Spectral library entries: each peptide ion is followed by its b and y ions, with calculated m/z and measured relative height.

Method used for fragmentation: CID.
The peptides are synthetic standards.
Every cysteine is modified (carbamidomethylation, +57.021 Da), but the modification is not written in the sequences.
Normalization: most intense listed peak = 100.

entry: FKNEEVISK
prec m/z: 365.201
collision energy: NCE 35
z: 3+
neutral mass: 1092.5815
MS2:
	147.113  4 y1
	174.118  7 y3²⁺
	223.652  14 y4²⁺
	234.145  22 y2
	260.132  6 b4²⁺
	276.171  3 b2
	288.174  2 y5²⁺
	324.653  63 b5²⁺
	347.229  100 y3
	352.695  15 y6²⁺
	374.187  16 b6²⁺
	390.214  8 b3
	409.716  3 y7²⁺
	430.729  3 b7²⁺
	446.297  59 y4
	474.245  26 b8²⁺
	519.256  5 b4
	575.340  4 y5
	648.299  24 b5
	747.367  8 b6

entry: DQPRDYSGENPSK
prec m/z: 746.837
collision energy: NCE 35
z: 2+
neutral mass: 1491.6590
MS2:
	331.198  11 y3
	445.241  8 y4
	497.247  3 b4
	576.768  1 y10²⁺
	612.274  6 b5
	625.294  16 y11²⁺
	631.305  2 y6
	689.323  100 y12²⁺
	718.337  2 y7
	775.337  2 b6
	862.369  3 b7
	881.400  7 y8
	919.390  4 b8
	996.427  2 y9
	1048.433  20 b9
	1162.476  28 b10
	1249.581  3 y11
	1346.561  3 b12

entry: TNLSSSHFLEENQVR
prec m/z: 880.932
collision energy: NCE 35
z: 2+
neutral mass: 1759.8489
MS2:
	274.187  2 y2
	329.182  4 b3
	402.246  4 y3
	416.214  3 b4
	437.706  1 b8²⁺
	494.248  1 b9²⁺
	503.246  3 b5
	516.289  28 y4
	517.767  6 y8²⁺
	558.770  4 b10²⁺
	586.296  12 y9²⁺
	590.278  2 b6
	623.291  1 b11²⁺
	629.812  4 y10²⁺
	645.331  44 y5
	673.328  11 y11²⁺
	680.312  1 b12²⁺
	716.844  28 y12²⁺
	727.337  18 b7
	744.342  3 b13²⁺
	773.386  43 y13²⁺
	774.374  66 y6
	830.408  7 y14²⁺
	874.405  5 b8
	887.458  51 y7
	987.489  27 b9
	1034.526  100 y8
	1116.532  30 b10
	1171.585  62 y9
	1245.575  16 b11
	1258.617  34 y10
	1345.650  27 y11
	1359.618  5 b12
	1432.682  22 y12
	1487.676  6 b13
	1545.766  2 y13
	1586.745  13 b14

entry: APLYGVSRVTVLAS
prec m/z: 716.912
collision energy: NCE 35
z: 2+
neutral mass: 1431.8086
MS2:
	282.181  1 b3
	290.171  5 y3
	389.239  1 y4
	445.245  2 b4
	472.272  4 b9²⁺
	490.287  3 y5
	502.266  1 b5
	522.795  5 b10²⁺
	572.330  16 b11²⁺
	589.356  1 y6
	601.334  4 b6
	628.872  70 b12²⁺
	632.867  3 y12²⁺
	664.390  100 b13²⁺
	681.393  2 y13²⁺
	688.366  13 b7
	745.457  2 y7
	832.489  5 y8
	844.468  3 b8
	931.557  1 y9
	943.536  11 b9
	988.579  6 y10
	1044.584  7 b10
	1143.652  34 b11
	1151.642  3 y11
	1256.736  6 b12

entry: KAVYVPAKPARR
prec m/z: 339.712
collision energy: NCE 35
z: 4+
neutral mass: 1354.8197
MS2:
	175.119  2 y1
	250.159  1 y4²⁺
	265.836  57 y7³⁺
	299.208  2 b3
	314.206  3 y5²⁺
	329.700  1 b6²⁺
	331.220  3 y2
	349.725  8 y6²⁺
	353.214  2 y9³⁺
	386.237  8 y10³⁺
	394.577  1 b11³⁺
	398.251  100 y7²⁺
	409.916  20 y11³⁺
	447.785  6 y8²⁺
	462.271  20 b4
	529.317  23 y9²⁺
	561.340  5 b5

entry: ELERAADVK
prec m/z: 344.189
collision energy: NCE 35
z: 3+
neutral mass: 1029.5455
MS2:
	147.113  3 y1
	181.108  1 y3²⁺
	216.626  4 y4²⁺
	246.181  15 y2
	252.145  3 y5²⁺
	330.195  100 y6²⁺
	335.680  2 b6²⁺
	361.208  72 y3
	393.193  10 b7²⁺
	394.717  14 y7²⁺
	432.245  26 y4
	451.259  2 y8²⁺
	503.282  7 y5

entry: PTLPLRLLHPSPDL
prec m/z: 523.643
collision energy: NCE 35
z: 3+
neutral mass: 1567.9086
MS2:
	199.108  4 b2
	247.129  5 y2
	312.192  2 b3
	344.182  84 y3
	396.261  2 b7²⁺
	409.245  15 b4
	431.214  6 y4
	446.250  2 y8²⁺
	452.803  6 b8²⁺
	528.266  3 y5
	569.858  8 b10²⁺
	613.374  100 b11²⁺
	629.369  22 y11²⁺
	661.901  4 b12²⁺
	665.325  3 y6
	678.430  6 b6
	685.911  54 y12²⁺
	719.414  86 b13²⁺
	736.435  43 y13²⁺
	791.514  2 b7
	904.598  12 b8
	1041.657  5 b9

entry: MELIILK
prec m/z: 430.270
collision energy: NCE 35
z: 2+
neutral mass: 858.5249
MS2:
	147.113  3 y1
	243.686  4 y4²⁺
	260.197  6 y2
	261.090  45 b2
	373.281  8 y3
	374.174  13 b3
	486.365  13 y4
	487.258  7 b4
	599.449  100 y5
	600.343  37 b5
	713.427  5 b6
	728.492  45 y6